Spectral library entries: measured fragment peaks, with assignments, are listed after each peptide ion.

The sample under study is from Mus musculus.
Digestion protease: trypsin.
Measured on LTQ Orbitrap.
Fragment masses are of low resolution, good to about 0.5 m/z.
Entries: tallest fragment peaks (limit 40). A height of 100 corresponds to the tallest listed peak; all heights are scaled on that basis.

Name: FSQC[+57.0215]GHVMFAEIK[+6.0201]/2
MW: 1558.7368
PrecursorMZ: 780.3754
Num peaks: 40
266.2 6 y2
466.4 5 y4
599.5 5 y10++
600.4 7
613.5 6 y5
615.2 5
654.7 22
700.3 4 b6-NH3
707.1 13 y12++
716.5 5
717.5 8 b6
728.4 7
729.4 8
736.4 6
737.6 23
743.6 5
744.5 18 y6
748.0 4
761.6 15
762.3 20
763.3 14
770.9 100
771.5 57 p-H2O++
772.2 12
816.4 14 b7
829.5 12
830.6 18
843.5 11 y7
942.6 5
943.6 6
947.4 6 b8
958.5 5
980.6 5 y8
1037.6 10 y9
1080.7 5
1094.4 9 b9
1165.5 6 b10
1197.7 12 y10
1294.6 27 b11
1407.8 6 b12
Assignment confidence: very high, 99%

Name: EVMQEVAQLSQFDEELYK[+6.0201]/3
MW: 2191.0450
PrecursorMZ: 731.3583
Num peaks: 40
316.3 23
477.1 18
514.7 39 b9++
539.3 35 y8++
549.2 22 b10-H2O++
558.3 24 y4 or b10++
578.2 19
585.2 18
686.7 23 b12-H2O++
688.3 16
695.9 18 b12++
697.7 15
702.3 19
712.8 49
713.7 24
714.5 18
716.1 55 b6
719.3 28
722.0 100
769.3 21 b7-H2O
770.2 43 b7-NH3
802.2 51 y6
873.4 15 b15-H2O++
877.2 32
884.3 26
903.5 35
904.4 24
915.0 40 b8
916.9 26 y15++
920.4 15
938.9 40 b16++
949.2 93 y7
950.5 22
953.5 22
984.2 22
1011.4 18 b17-H2O++ or b9-NH3
1020.3 99 b17++
1028.4 39 b9
1076.8 20
1077.5 25 y8
Assignment confidence: very high, 99%

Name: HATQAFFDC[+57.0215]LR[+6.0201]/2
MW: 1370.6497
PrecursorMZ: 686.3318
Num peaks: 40
209.2 5 b2
454.4 8 y3
577.8 3
595.4 3
596.6 2
604.4 2
608.7 4
612.5 3
613.4 5
614.3 8
631.7 3
640.4 3
641.2 6
642.4 9
643.4 20
649.4 6
650.2 18
655.5 3
656.4 7 b6
660.5 4
662.3 5
663.6 3
664.4 4
667.4 19
668.4 34
669.4 12
670.6 4
672.7 4
674.1 7
674.9 6
677.4 100 p-H2O++
716.4 3 y5
863.4 8 y6
918.4 4 b8
934.5 4 y7
1062.6 4 y8
1145.6 7 y9-H2O
1163.5 25 y9
1164.7 5 y9 13C
1234.5 6 y10
Assignment confidence: very high, 99%

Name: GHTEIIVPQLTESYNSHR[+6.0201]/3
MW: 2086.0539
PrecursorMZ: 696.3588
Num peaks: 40
234.2 13
278.2 12 b3-H2O
301.2 13 y2-NH3
400.4 10
500.4 7 y8++
651.5 9 b6
660.3 7
669.5 43 y11++
678.3 19
679.1 23
680.6 7
681.8 12
684.6 73
685.3 31
686.9 7
687.7 10
719.3 11 y12++
732.5 11 b7-H2O
735.7 12
750.5 5 b7
769.5 11 y6
775.3 25 y13++
776.0 10
795.2 7
797.4 10
832.0 11 y14++
840.1 13
840.9 7
887.8 14 y15-H2O++
896.8 100 y15++
898.5 12 y7
937.9 12
938.5 15
947.3 53 y16++
992.7 21
993.7 11
999.6 10 y8
1091.6 7
1337.6 11 y11
1338.8 6
Assignment confidence: very high, 99%

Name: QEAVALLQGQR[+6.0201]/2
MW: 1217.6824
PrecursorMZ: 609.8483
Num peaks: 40
365.3 3
366.2 7 y3
383.2 3
411.2 4 b4-NH3
427.3 2
428.3 4 b4
478.0 4
482.2 5 b5-NH3
487.2 2
494.4 15 y4
503.7 7
532.3 2
537.3 2
538.3 3
541.7 11
564.5 3
572.7 4
573.4 4
574.2 3
591.4 8
592.2 14
595.1 6
597.3 3
600.6 100 p-H2O++
601.4 3
708.2 3
713.9 7
720.5 6 y6
791.4 15 y7
807.3 3
812.0 7
835.4 15 b8-H2O
836.4 3
853.3 3
878.3 5
890.6 2 y8
936.4 3
960.6 2
961.6 4 y9
1006.5 8
Assignment confidence: very high, 99%